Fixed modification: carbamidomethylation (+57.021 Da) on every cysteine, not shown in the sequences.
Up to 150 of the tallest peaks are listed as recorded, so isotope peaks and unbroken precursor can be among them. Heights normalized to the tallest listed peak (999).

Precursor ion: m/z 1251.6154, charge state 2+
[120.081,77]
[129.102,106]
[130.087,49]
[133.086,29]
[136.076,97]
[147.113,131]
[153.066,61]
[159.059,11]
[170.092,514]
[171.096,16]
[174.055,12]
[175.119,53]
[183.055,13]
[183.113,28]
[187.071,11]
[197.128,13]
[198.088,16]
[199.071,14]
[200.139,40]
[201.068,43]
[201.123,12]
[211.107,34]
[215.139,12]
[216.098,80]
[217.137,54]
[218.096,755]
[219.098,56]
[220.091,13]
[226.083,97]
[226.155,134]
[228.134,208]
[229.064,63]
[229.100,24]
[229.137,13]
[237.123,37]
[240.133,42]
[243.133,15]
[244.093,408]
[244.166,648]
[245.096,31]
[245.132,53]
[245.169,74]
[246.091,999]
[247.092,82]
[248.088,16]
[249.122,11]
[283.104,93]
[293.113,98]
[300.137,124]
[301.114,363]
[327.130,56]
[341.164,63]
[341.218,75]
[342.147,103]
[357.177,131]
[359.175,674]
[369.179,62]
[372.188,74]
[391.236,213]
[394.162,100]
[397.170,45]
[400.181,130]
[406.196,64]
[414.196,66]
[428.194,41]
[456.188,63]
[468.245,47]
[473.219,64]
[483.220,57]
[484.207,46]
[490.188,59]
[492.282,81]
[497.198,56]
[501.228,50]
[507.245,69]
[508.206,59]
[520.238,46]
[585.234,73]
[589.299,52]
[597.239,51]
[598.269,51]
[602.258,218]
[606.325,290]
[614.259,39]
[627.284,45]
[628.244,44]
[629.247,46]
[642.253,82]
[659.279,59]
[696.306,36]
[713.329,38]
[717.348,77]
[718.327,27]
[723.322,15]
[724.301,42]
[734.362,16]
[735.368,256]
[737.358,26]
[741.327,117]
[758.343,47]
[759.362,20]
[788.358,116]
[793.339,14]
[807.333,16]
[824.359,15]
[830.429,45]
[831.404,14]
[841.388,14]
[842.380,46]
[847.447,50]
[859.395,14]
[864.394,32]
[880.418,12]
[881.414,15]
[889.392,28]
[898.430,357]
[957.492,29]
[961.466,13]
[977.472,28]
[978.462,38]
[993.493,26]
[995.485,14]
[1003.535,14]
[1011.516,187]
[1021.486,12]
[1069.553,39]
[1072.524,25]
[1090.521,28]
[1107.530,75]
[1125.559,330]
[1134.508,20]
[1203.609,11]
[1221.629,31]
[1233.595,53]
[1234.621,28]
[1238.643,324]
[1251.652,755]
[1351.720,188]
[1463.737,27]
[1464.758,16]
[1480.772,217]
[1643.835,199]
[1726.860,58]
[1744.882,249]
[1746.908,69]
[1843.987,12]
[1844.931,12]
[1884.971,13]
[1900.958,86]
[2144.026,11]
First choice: NMINEGVTYEILNLYENTFPK
Estimated probability: 99%
Lower-ranked matches: n/a
Modified residues: none | Formula: C113H172N26O36S | Calculated mass: 2501.2148 Da | Precursor error: +0.6 ppm | Matched intensity: 73% | Bond coverage: 19 of 20 | Observed mass: 2501.216 Da | Residues whose order the peaks leave open: N1-M2
Labelled peaks: immonium F 120.081 | y1-18 129.102 | y1-17 130.087 | immonium Y 136.076 | y1 147.113 | int(VT-18) 183.113 | int(EG) 187.071 | int(NT-18) 198.088 | int(IN-28) 200.139 | int(VT) 201.123 | int(EI-28) 215.139 | int(NT) 216.098 | int(MI-28) 217.137 | a2 218.096 | a2+i 219.098 | int(NE-18) 226.083 | y2-18 226.155 | int(IN) 228.134 | b2-17 229.064 | int(IN)+i 229.137 | int(EI) 243.133 | int(NE) 244.093 | y2 244.166 | int(NE)+i 245.096 | int(MI) 245.132 | y2+i 245.169 | b2 246.091 | b2+i 247.092 | int(TF) 249.122 | int(NEG-18) 283.104 | int(YE) 293.113 | int(NEG) 301.114 | b3-18 341.164 | int(ILN) 341.218 | b3-17 342.147 | int(INE) 357.177 | b3 359.175 | y3 391.236 | int(TYE) 394.162 | int(NEGV) 400.181 | int(YEI) 406.196 | int(INEG) 414.196 | b4-17 456.188 | b4 473.219 | y4 492.282 | int(TYEI) 507.245 | int(YENT) 508.206 | int(NLYE) 520.238 | b5-17 585.234 | y5-17 589.299 | b5 602.258 | y5 606.325 | b6-17 642.253 | b6 659.279 | y6 735.368 | b7-17 741.327 | b7 758.343 | a8 831.404 | b8-18 841.388 | b8-17 842.380 | b8 859.395 | y7-18 880.418 | y7 898.430 | y8 1011.516 | y18(2+) 1072.524 | y9 1125.559 | y10 1238.643 | y11 1351.720 | y12-17 1463.737 | y12 1480.772 | y13 1643.835 | y14-18 1726.860 | y14 1744.882 | y16 1900.958

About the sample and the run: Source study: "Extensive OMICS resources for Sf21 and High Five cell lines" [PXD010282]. Organisms in this study: Spodoptera frugiperda and Trichoplusia ni. Conditions of this sample: strain: Sf21; material: cells; extract: tryptic peptides, high pH reversed-phase prefractionated; method: MaxQuant Andromeda peak list, HCD FTMS. Protease for the digest: trypsin. Fragment m/z values are singly charged equivalents where a charge could be assigned, and as recorded otherwise.